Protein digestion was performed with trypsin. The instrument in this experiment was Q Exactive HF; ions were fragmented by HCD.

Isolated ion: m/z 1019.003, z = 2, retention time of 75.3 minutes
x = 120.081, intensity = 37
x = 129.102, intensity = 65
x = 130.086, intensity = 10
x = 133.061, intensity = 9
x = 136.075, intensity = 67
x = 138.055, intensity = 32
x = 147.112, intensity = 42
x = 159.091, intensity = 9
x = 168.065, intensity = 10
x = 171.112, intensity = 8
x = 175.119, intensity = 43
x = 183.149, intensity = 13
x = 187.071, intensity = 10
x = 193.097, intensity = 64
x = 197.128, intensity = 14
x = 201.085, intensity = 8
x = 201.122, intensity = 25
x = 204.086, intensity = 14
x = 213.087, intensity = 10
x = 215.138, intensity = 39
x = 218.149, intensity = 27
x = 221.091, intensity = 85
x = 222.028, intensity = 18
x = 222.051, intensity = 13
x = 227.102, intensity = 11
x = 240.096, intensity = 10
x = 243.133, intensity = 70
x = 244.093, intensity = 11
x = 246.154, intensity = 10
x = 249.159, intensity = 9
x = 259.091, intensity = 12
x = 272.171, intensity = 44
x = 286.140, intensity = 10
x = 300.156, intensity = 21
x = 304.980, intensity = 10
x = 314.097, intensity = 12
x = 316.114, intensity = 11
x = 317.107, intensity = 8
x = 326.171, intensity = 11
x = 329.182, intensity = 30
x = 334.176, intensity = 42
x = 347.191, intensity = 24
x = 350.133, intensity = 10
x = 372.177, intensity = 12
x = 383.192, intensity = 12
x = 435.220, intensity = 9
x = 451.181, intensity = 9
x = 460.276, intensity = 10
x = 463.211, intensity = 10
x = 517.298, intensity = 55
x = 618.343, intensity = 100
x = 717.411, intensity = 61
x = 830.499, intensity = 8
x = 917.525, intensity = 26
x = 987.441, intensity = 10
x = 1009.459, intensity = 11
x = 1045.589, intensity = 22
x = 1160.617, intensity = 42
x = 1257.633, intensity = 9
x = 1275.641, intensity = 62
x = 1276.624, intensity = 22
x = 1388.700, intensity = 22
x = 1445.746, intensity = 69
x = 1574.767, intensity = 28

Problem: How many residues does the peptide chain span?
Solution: Number of residues: 19.

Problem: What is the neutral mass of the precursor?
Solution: 2035.991 Da, which is the difference m/z − 1.00728 multiplied by 2.

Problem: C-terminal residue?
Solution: Lysine [K].

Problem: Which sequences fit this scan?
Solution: GYLEEGLDDQSIVTGLEAK (confidence 99%)

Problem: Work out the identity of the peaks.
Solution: {"y1 +K": 147.11, "y2 +A": 218.15, "y3 +E": 347.19, "y4 +L": 460.28, "y5 +G": 517.30, "y6 +T": 618.34, "y7 +V": 717.41, "y8 +I": 830.50, "y9 +S": 917.53, "y10 +Q": 1045.59, "y11 +D": 1160.62, "y12 +D": 1275.64, "y14 +GL": 1445.75, "y15 +E": 1574.77, "b2 +GY": 221.09, "b3 +L": 334.18, "b4 +E": 463.21, "y1-H2O": 129.10, "y1-NH3": 130.09, "y2-NH3": 201.12, "y3-H2O": 329.18, "y12-H2O": 1257.63, "a2": 193.10, "a4": 435.22, "internal GL": 171.11, "internal EG": 187.07, "internal EA": 201.09, "internal LE-CO": 215.14, "internal LE": 243.13, "internal DQ": 244.09, "internal EE": 259.09, "internal GLD": 286.14, "internal EGL": 300.16, "internal EEG": 316.11, "internal LEE": 372.18, "Y immonium": 136.08}

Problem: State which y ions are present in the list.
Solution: y1, y2, y3, y4, y5, y6, y7, y8, y9, y10, y11, y12, y14 and y15.

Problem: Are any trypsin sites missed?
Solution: Missed sites: 0.